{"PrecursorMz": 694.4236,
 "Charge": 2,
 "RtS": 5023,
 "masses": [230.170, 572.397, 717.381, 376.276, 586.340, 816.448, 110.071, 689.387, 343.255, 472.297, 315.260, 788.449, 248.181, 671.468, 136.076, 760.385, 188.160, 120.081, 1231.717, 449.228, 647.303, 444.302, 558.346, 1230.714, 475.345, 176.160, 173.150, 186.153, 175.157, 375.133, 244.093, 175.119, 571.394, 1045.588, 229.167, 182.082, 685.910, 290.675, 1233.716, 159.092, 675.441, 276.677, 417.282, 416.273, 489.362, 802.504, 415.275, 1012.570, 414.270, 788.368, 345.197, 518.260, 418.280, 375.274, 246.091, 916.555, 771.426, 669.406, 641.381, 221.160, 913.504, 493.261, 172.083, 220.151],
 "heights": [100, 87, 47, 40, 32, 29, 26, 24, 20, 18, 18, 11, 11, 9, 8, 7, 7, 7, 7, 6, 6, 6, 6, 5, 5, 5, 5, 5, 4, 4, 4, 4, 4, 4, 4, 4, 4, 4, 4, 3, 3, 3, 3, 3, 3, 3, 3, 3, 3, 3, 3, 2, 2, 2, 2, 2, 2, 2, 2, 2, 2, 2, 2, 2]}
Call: [TMT6plex]-IENMVPVK[TMT6plex]
Reliability: 99%
Mods: a TMT 6/10/11-plex tag on the N-terminus and a TMT 6/10/11-plex tag on K8 | Calculated monoisotopic mass: 1386.8311 Da | Precursor error: +1.1 ppm | Bonds covered: 7 of 7 | Protein match: Cytochrome c oxidase assembly protein COX11, mitochondrial (COX11, Q9Y6N1) | Protein's organism: Homo sapiens | Neutral mass: 1386.833 Da
Ion assignments: {"376.276": "y1", "475.345": "y2", "572.397": "y3", "671.468": "y4", "802.504": "y5", "916.555": "y6", "1045.588": "y7", "343.255": "b1", "472.297": "b2", "586.340": "b3", "717.381": "b4", "816.448": "b5", "913.504": "b6", "1012.570": "b7", "315.260": "a1", "444.302": "a2", "558.346": "a3", "689.387": "a4", "788.449": "a5", "685.910": "prec-17^2", "244.093": "internal EN", "246.091": "internal NM", "375.133": "internal ENM", "230.170": "tag ion"}

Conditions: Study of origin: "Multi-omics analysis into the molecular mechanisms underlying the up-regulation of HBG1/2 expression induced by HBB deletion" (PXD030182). Sample origin: Homo sapiens. Digestion protease: trypsin. Mass spectrometer: LTQ Orbitrap. Fragmentation method: HCD.